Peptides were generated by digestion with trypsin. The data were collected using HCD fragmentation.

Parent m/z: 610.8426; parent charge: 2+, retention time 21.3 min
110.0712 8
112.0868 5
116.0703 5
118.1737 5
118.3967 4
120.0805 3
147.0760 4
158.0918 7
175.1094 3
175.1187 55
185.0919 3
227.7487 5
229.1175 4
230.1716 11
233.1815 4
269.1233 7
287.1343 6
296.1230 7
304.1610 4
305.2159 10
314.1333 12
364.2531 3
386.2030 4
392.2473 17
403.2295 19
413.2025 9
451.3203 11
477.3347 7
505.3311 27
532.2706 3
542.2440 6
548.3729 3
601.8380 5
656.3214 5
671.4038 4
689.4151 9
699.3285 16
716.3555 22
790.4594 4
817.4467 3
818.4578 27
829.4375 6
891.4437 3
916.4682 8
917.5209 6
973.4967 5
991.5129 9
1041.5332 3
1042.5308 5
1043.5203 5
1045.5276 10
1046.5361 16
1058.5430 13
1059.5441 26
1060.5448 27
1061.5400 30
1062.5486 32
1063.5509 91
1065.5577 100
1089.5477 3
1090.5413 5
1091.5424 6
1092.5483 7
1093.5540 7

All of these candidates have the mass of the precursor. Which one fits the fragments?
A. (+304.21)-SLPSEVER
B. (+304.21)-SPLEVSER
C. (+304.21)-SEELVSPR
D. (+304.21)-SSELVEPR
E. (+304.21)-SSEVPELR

Option A. Matching b and y ions: 11 for A, 5 for B, 3 for C, 3 for D and 3 for E.

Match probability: 0.99
Annotation: 112.0868 -> immonium R-17, 158.0918 -> y1-17, 175.1187 -> y1, 287.1343 -> y2-17, 296.1230 -> int. PSE-18, 304.1610 -> y2, 305.2159 -> whole tag, 314.1333 -> int. PSE, 364.2531 -> a1, 386.2030 -> y3-17, 392.2473 -> b1, 403.2295 -> y3, 413.2025 -> int. PSEV, 477.3347 -> a2, 505.3311 -> b2, 532.2706 -> y4, 542.2440 -> int. PSEVE, 601.8380 -> p-18^2, 671.4038 -> b4-18, 689.4151 -> b4, 699.3285 -> y6-17, 716.3555 -> y6, 790.4594 -> a5, 818.4578 -> b5, 829.4375 -> y7, 917.5209 -> b6